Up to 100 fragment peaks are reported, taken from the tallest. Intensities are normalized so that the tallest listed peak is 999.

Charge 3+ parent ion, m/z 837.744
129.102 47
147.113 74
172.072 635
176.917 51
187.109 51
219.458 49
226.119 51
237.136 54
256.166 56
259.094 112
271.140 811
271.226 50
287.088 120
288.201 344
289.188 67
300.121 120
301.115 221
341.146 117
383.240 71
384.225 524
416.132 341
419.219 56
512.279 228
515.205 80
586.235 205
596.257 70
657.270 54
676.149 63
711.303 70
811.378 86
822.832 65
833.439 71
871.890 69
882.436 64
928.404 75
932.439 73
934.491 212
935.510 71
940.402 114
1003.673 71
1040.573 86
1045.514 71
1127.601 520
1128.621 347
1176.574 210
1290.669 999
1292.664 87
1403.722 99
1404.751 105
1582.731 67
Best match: THDEITNEPENLALTATELNSAK
Probability correct: 90%
Molecular formula: C105H171N29O42; Monoisotopic mass: 2510.2136 Da; Intensity explained: 8%; Bonds covered: 6 of 22; From protein: Chromodomain-helicase-DNA-binding protein 7 (LOC113501251, A0A7E5WBN9); Organism: Trichoplusia ni; Neutral mass: 2510.210 Da; Order not shown by the fragments: T1-I5, T6-E8, P9-L14, A16-L19, N20-A22
Marked peaks:
129.10 y1-H2O
147.11 y1
419.22 y4
596.26 b5
833.44 y8
934.49 y9
940.40 b8

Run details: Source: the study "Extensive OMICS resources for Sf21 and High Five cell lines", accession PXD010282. Organisms in this study: Spodoptera frugiperda and Trichoplusia ni. Experimental condition: strain: High Five; material: cells; extract: tryptic peptides, high pH reversed-phase prefractionated; method: MaxQuant Andromeda peak list, HCD FTMS. Digestion of the proteins employed trypsin. Where isotope peaks gave a fragment's charge, it was converted to its singly charged m/z.